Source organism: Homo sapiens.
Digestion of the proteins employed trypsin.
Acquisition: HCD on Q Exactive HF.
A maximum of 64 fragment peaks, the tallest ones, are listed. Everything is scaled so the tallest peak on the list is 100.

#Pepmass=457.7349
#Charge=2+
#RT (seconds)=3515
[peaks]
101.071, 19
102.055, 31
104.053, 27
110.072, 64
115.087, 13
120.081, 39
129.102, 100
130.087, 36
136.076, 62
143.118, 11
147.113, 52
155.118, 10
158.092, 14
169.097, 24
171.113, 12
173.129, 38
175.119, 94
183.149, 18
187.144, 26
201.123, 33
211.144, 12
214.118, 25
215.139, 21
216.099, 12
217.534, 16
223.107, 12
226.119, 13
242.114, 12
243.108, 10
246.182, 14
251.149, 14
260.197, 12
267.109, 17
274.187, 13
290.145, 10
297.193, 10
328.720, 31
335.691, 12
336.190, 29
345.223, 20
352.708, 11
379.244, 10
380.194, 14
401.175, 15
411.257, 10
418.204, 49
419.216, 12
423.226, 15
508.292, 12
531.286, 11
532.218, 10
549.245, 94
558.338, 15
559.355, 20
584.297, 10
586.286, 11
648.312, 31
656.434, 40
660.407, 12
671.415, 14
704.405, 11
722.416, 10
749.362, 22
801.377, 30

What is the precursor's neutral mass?
The value is 913.455 Da, the product of (m/z − 1.00728) and 2.

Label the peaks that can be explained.
147.11 [y1] | 423.23 [y3] | 586.29 [y4] | 801.38 [y6] | 201.12 [b2] | 129.10 [y1-H2O] | 130.09 [y1-NH3] | 173.13 [a2] | 101.07 [Imm-Q] | 102.06 [Imm-E] | 120.08 [Imm-F] | 136.08 [Imm-Y]

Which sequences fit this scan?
{"LSQYFEK": "firm, 98%"}
Probably mixed in: KLHELTVMQDR (3+, m/z 457.25): 175.12 [y1] | 290.15 [y2] | 379.24 [b3] | 418.20 [y3] | 549.25 [y4] | 648.31 [y5] | 722.42 [b6] | 749.36 [y6]